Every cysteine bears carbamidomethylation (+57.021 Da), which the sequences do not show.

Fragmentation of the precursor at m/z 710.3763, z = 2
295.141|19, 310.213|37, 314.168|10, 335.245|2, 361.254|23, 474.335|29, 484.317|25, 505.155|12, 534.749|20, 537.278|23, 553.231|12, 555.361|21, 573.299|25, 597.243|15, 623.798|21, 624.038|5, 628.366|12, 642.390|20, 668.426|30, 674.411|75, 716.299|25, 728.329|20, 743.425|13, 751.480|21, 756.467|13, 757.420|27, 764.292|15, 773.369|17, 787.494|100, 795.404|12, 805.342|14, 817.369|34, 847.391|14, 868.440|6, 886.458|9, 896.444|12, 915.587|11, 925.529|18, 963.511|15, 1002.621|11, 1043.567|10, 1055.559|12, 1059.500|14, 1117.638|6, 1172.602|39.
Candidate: [Acetyl]-MEDSKLAELLTK, 99%
Modifications: acetylation on the N-terminus
Chemical formula: C61H106N14O22S
Monoisotopic mass: 1418.7327 Da
Mass error: +3.8 ppm
Share of listed intensity explained: 38%
Cleavages seen: 9 of 11
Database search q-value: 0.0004
Organism: Chlamydomonas reinhardtii
Observed mass: 1418.738 Da
Fragment annotation:
295.141|19 (?), 310.213|37 (?), 314.168|10 (?), 335.245|2 (?), 361.254|23 (?), 474.335|29 (y4+), 484.317|25 (?), 505.155|12 (b4+), 534.749|20 (?), 537.278|23 (?), 553.231|12 (?), 555.361|21 (?), 573.299|25 (?), 597.243|15 (?), 623.798|21 (?), 624.038|5 (?), 628.366|12 (?), 642.390|20 (?), 668.426|30 (?), 674.411|75 (y6+), 716.299|25 (?), 728.329|20 (b6-H2O+), 743.425|13 (?), 751.480|21 (?), 756.467|13 (?), 757.420|27 (?), 764.292|15 (?), 773.369|17 (?), 787.494|100 (y7+), 795.404|12 (?), 805.342|14 (?), 817.369|34 (b7+), 847.391|14 (?), 868.440|6 (?), 886.458|9 (?), 896.444|12 (?), 915.587|11 (y8+), 925.529|18 (?), 963.511|15 (?), 1002.621|11 (y9+), 1043.567|10 (?), 1055.559|12 (?), 1059.500|14 (b9+), 1117.638|6 (y10+), 1172.602|39 (b10+).

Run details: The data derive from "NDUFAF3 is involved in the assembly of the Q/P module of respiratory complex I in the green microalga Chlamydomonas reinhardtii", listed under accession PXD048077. Sample organism: Chlamydomonas reinhardtii. Experimental condition: material: purified mitochondria; extract: immunoprecipitation eluate. The proteins underwent trypsin digestion. For these measurements the instrument was Q Exactive.